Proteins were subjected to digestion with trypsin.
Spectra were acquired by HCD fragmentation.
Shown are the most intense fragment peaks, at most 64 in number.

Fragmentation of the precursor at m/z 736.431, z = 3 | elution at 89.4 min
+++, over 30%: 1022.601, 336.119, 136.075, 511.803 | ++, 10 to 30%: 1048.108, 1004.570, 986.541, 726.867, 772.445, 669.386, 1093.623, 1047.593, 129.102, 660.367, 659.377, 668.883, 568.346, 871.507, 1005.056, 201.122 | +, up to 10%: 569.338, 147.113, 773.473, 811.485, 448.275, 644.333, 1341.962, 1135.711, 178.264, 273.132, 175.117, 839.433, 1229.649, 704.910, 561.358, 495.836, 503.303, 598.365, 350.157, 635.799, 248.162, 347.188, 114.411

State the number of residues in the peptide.
20 amino acid residues.

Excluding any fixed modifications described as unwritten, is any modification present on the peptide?
Negative.

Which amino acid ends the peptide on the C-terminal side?
K = lysine.

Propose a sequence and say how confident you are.
1. ISLQRPLGLDKDVLLQAAEK (prob. 99%)

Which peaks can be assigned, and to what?
129.102,y1-H2O
147.113,y1
201.122,b2
347.188,y3
598.365,b5
659.377,y6
660.367,b12-NH3 2+
668.883,b12 2+
669.386,b12 2+ iso1
772.445,y7
871.507,y8
986.541,y9
1047.593,y19 2+
1093.623,b10
1229.649,y11

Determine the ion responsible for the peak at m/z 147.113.
m/z 147.113 corresponds to y1, i.e. the last residue (K), charge 1+.

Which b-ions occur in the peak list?
b2, b5, b10 and b12.